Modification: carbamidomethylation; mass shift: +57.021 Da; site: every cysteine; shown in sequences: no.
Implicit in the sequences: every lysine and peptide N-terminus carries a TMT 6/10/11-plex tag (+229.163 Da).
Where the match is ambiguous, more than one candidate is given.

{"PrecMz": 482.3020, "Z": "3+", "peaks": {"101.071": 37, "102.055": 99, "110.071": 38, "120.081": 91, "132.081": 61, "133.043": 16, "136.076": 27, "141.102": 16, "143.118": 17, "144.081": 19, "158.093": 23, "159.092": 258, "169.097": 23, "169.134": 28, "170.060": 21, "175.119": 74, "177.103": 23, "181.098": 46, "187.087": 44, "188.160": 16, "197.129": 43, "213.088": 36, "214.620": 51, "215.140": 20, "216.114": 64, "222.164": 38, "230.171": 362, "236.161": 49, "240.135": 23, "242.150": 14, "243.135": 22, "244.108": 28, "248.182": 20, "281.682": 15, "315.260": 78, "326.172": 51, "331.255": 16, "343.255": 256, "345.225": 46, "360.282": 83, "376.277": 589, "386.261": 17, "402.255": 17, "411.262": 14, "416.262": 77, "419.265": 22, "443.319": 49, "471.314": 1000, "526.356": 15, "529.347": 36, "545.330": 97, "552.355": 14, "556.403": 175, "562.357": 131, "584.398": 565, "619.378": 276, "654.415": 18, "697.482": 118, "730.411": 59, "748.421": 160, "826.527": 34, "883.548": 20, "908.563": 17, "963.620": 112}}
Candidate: IQILEGWK
Conf.: 99%
Theoretical neutral mass: 1443.8855 Da
Mass error: -0.9 ppm
Matched intensity: 76%
Backbone bonds with an ion: 7 of 7
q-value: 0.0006
Organism: Homo sapiens
Order taken from the database: none
What each peak is:
| m/z | ion |
|---|---|
| 376.277 | y1 |
| 562.357 | y2 |
| 281.682 | y2^2+ |
| 619.378 | y3 |
| 748.421 | y4 |
| 343.255 | b1 |
| 471.314 | b2 |
| 584.398 | b3 |
| 697.482 | b4 |
| 826.527 | b5 |
| 883.548 | b6 |
| 545.330 | y2-NH3 |
| 730.411 | y4-H2O |
| 315.260 | a1 |
| 443.319 | a2 |
| 556.403 | a3 |
| 215.140 | int LE-CO |
| 216.114 | int GW-CO |
| 242.150 | int QI |
| 243.135 | int LE |
| 244.108 | int GW |
| 101.071 | imm Q |
| 102.055 | imm E |
| 159.092 | imm W |
| 230.171 | whole tag |

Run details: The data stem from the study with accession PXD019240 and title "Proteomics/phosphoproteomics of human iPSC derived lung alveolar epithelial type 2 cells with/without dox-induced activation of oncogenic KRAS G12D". Sampled organism(s): Homo sapiens. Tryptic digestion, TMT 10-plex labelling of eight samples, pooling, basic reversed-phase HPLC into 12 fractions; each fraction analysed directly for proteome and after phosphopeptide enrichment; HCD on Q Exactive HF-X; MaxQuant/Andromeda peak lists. Recorded for this sample: strain: iPSC line with NKX2-1 GFP and SFTPC tdTomato reporters; material: iPSC-derived alveolar epithelial type 2 cells; genotype: doxycycline-inducible KRAS G12D in AAVS1; extract: whole proteome; tmt mix: doxycycline vs vehicle. The protease used was trypsin. Tandem mass spectra were obtained on Q Exactive HF-X. Processing: isotope clusters collapsed and converted to charge 1; other peaks left as measured.